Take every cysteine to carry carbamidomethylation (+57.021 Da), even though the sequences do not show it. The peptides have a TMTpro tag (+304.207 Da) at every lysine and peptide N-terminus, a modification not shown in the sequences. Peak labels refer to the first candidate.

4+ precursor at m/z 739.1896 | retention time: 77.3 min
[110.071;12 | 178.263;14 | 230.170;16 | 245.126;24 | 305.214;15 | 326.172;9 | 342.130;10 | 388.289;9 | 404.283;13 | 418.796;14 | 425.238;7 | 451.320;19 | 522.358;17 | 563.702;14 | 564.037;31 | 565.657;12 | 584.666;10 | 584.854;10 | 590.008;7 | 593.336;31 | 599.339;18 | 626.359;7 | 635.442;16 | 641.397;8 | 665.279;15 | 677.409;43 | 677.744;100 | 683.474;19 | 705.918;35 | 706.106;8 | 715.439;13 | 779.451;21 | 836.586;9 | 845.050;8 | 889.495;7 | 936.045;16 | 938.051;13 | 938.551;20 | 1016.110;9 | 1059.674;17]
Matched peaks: 451.32 [y1+ +K]; 522.36 [y2+ +A]; 635.44 [y3+ +L]; 1059.67 [y7+]; 584.85 [b5++]; 641.40 [b6++ +L]; 705.92 [b7++ +E]; 779.45 [b8++ +F]; 565.66 [b9+++ +H]; 599.34 [b10+++ +T]; 889.50 [b10-H2O++]; 326.17 [internal PVE]; 425.24 [internal VPVE]; 110.07 [Imm-H]; 305.21 [cleaved tag]
Match: KTMQALEFHTVPVEVLAK 99%
Mods: only the fixed ones; Formula: C117[13C]21H228N26[15N]6O35S; Protein match: Galectin-3-binding protein (Lgals3bp, Q07797); Precursor neutral mass: 2952.729 Da; Order not shown by the fragments: K1-A5, P12-V15

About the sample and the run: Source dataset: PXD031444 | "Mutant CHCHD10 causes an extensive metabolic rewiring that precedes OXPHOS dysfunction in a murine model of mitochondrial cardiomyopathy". The origin of the sample is Mus musculus. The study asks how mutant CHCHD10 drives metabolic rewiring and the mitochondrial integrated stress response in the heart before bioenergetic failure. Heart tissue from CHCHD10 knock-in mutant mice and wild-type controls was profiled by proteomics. Conditions of this sample: material: heart. The proteins were cleaved with trypsin. Spectra were acquired by HCD fragmentation; the instrument was Orbitrap Fusion Lumos.